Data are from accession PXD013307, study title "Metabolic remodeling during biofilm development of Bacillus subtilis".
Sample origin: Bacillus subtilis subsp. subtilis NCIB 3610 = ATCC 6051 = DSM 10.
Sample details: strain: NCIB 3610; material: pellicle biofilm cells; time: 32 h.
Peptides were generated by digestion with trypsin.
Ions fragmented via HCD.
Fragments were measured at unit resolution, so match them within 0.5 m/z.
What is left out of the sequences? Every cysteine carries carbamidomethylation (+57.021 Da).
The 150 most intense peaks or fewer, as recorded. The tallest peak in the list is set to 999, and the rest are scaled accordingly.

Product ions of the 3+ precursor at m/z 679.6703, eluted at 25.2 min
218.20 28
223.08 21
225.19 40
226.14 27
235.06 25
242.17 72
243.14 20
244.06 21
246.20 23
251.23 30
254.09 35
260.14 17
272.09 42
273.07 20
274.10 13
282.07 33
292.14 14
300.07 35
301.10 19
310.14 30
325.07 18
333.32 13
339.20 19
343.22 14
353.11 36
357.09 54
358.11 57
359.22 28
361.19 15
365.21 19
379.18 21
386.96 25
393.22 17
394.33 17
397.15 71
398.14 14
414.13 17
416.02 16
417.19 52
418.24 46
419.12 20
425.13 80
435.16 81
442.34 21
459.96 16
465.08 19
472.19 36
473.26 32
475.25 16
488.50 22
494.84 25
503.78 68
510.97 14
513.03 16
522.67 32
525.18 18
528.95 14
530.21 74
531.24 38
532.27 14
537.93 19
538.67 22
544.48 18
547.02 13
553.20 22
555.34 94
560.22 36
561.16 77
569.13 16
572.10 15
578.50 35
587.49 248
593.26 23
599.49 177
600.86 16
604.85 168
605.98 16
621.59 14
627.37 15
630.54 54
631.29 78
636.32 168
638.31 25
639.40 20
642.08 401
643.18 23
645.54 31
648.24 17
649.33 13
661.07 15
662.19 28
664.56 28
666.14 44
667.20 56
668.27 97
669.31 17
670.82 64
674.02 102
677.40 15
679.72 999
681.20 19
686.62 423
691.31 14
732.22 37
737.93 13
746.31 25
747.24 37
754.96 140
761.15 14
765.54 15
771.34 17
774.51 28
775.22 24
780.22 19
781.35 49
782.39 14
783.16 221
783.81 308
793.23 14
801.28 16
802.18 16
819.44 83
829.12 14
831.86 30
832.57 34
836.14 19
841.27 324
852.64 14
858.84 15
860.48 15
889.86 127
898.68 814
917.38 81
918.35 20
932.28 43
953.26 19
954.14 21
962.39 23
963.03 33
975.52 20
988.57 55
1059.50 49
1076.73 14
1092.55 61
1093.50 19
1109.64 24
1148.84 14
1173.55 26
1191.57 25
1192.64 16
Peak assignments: 435.16 y3 +PYR, 1109.64 y9, 555.34 y9++, 604.85 y10++ +V, 686.62 y11++ +Y, 754.96 y12++ +H, 503.78 y12+++, 783.81 y13++ +G, 841.27 y14++ +D, 561.16 y14+++, 898.68 y15++ +D, 599.49 y15+++, 642.08 y16+++ +K, 242.17 b2 +LK, 472.19 b4 +DD, 631.29 y5-NH3, 819.44 y7-NH3, 889.86 y15-NH3++ or y15-H2O++, 674.02 parent-H2O+++
Best candidate: LKDDGHYVCISTGRPYR
Certainty: 99%
Could also be: none
Modifications: only the fixed ones
Precursor mass error: -0.4 ppm
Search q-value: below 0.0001
Source protein: 5-amino-6-(5-phospho-D-ribitylamino)uracil phosphatase YitU (yitU, P70947)
Taxon: Bacillus subtilis
Precursor neutral mass: 2035.989 Da
Residues whose order the peaks leave open: C9-R14, P15-R17